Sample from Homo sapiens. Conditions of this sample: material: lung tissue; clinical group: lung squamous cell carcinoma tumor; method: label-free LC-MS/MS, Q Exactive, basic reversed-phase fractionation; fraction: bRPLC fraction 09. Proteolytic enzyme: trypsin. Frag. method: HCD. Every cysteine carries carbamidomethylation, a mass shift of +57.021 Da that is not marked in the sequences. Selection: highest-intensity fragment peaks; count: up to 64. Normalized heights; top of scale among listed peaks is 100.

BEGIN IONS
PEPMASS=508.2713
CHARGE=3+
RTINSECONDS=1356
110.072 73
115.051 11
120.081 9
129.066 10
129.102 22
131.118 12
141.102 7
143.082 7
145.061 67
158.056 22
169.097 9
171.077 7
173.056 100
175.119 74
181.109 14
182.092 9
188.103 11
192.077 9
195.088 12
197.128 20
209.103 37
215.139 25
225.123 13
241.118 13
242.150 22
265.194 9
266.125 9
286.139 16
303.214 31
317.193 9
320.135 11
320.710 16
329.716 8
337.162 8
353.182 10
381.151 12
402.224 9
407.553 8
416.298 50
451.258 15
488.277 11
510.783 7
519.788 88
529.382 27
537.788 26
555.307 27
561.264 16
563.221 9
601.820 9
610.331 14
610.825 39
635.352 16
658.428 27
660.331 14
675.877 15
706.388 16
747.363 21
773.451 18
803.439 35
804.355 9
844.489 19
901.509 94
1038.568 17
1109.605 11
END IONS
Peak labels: 110.072 immonium H; 129.066 internal-GA; 145.061 a1; 173.056 b1; 175.119 y1; 181.109 internal-AH-CO; 195.088 internal-HG; 209.103 internal-AH; 242.150 internal-LQ; 265.194 y4²⁺; 266.125 internal-AHG; 286.139 b2; 303.214 y2; 320.710 y5-H2O²⁺; 329.716 y5²⁺; 337.162 internal-QAH; 381.151 internal-HGAD; 416.298 y3; 451.258 y8²⁺; 510.783 y9-H2O²⁺; 519.788 y9²⁺; 529.382 y4; 555.307 y10²⁺; 610.331 y11-H2O²⁺; 610.825 y11-NH3²⁺; 658.428 y5; 675.877 y12²⁺; 773.451 y6; 844.489 y7; 901.509 y8; 1038.568 y9; 1109.605 y10
Best hit: [Carbamyl]-ELQAHGADELLKR
Certainty: 99%
Runners-up: none
Calculated monoisotopic mass: 1521.7900 Da
Mass error: +1.4 ppm
Share of listed intensity explained: 70%
Bond coverage: 12 of 12
From protein: Actin-related protein 2/3 complex subunit 2 (ARPC2, O15144)
Protein positions: 66-78
Taxon: Homo sapiens
Precursor neutral mass: 1521.792 Da
Residues whose order the peaks leave open: none